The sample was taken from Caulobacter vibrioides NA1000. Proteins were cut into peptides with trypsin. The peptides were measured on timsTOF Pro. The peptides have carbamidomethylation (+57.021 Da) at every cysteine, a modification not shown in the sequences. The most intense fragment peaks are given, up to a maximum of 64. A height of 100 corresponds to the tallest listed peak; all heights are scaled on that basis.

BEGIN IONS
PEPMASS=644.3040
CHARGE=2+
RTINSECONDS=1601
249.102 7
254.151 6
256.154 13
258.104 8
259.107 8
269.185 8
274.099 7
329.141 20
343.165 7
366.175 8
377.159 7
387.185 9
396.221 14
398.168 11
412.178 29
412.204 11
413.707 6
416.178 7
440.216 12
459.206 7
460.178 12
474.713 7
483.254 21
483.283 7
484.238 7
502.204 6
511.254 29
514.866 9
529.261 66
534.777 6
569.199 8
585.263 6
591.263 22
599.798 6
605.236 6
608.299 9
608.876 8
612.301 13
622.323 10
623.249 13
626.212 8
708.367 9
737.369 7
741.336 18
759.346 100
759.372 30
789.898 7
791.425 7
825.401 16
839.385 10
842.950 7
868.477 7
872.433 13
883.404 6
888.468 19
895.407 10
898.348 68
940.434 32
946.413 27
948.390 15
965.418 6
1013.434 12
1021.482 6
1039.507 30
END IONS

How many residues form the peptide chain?
It has 14 residues.

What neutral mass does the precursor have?
(m/z − 1.00728) × 2 = 1286.593 Da.

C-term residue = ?
E, glutamate.

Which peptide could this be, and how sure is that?
* AAADSLPAGADVTE [0.99]

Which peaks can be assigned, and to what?
759.346  y8
529.261  b6
940.434  b11
1039.507  b12
412.178  int(PAGAD)
511.254  b6-H2O
591.263  y6
329.141  b4
741.336  y8-H2O
825.401  b10
872.433  y9
398.168  b5-H2O
387.185  int(ADSL)
608.299  b7-H2O
416.178  b5
1021.482  b12-H2O

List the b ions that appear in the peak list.
b4, b5, b6, b10, b11 and b12.

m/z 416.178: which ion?
At m/z 416.178: b5, corresponding to the first 5 residues (AAADS), charge 1+.

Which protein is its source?
AcrR-family transcriptional regulator (CCNA_03453, A0A0H3CD48), residues 80 to 93.